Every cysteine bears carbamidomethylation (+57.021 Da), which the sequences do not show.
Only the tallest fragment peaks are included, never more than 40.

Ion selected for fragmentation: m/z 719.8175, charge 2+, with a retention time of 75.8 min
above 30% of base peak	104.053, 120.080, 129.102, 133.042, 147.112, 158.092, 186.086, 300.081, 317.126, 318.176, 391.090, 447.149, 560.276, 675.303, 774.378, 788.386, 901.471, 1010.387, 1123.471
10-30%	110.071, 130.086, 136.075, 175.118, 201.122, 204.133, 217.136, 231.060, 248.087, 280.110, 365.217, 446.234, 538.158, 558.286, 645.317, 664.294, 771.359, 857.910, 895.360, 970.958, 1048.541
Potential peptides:
* DDCFILDNGANGK	99%
Chemical formula: C59H91N17O23S
Calculated monoisotopic mass: 1437.6194 Da
Error: +0.7 ppm
Backbone bonds with an ion: 10 of 12
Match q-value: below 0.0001
From protein: Macrophage-capping protein (CAPG, A0A671VU84)
Location: 292-304
Measured neutral mass: 1437.620 Da
Residues whose order the peaks leave open: G9-A10
Peak identities: 147.112 -> y1; 204.133 -> y2; 318.176 -> y3; 446.234 -> y5; 560.276 -> y6; 675.303 -> y7; 788.386 -> y8; 901.471 -> y9; 1048.541 -> y10; 231.060 -> b2; 391.090 -> b3; 538.158 -> b4; 129.102 -> y1-H2O; 130.086 -> y1-NH3; 771.359 -> y8-NH3; 158.092 -> int AN-CO; 186.086 -> int AN; 120.080 -> immonium F; 133.042 -> immonium C(cam)

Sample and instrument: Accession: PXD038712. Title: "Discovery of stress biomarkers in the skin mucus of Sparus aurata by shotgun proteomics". The sample was taken from Sparus aurata. The sample: material: skin mucus; treatment: hypoxia. The protease here was trypsin. The data come from Q Exactive.